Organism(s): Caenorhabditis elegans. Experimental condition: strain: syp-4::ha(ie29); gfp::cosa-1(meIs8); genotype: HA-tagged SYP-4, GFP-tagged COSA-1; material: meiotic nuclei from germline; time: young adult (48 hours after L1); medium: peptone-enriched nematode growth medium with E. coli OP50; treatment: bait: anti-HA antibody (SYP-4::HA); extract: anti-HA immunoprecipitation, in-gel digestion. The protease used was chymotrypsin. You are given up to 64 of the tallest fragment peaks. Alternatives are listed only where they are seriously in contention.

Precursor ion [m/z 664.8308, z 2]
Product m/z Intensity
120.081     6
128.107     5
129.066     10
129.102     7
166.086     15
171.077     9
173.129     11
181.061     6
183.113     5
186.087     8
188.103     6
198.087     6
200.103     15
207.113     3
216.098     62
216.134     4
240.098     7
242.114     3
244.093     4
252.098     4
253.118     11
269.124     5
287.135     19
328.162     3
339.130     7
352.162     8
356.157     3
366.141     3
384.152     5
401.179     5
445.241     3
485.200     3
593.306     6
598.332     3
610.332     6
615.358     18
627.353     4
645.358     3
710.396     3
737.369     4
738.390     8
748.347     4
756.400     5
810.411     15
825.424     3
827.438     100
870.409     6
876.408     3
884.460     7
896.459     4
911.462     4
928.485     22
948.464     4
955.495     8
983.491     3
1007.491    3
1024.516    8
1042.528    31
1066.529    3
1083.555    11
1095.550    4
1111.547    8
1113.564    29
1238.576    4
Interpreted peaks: 615.358 y(5) | 827.438 y(7) | 928.485 y(8) | 1042.528 y(9) | 1113.564 y(10) | 216.098 b(2) | 287.135 b(3) | 401.179 b(4) | 870.409 b(8) | 983.491 b(9) | 1111.547 b(10) | 200.103 y(2)-H2O | 328.162 y(3)-H2O | 598.332 y(5)-NH3 | 810.411 y(7)-NH3 | 911.462 y(8)-NH3 | 1024.516 y(9)-H2O | 1095.550 y(10)-H2O | 198.087 b(2)-H2O | 269.124 b(3)-H2O | 384.152 b(4)-NH3 | 485.200 b(5)-NH3 | 188.103 a(2) | 955.495 a(9) | 1083.555 a(10) | 186.087 int NA | 610.332 int PDRLQ | 738.390 int PDRLQQ
ID: TNANTPDRLQQA
Estimated probability: 0.99
Other possibilities: none
Modified residues: none
Elemental formula: C53H89N19O21
Calculated mass: 1327.6480 Da
Precursor error: -0.7 ppm
Explained intensity: 68%
Bond coverage: 8 of 11
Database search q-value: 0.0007
Species: Bos taurus
Measured neutral mass: 1327.647 Da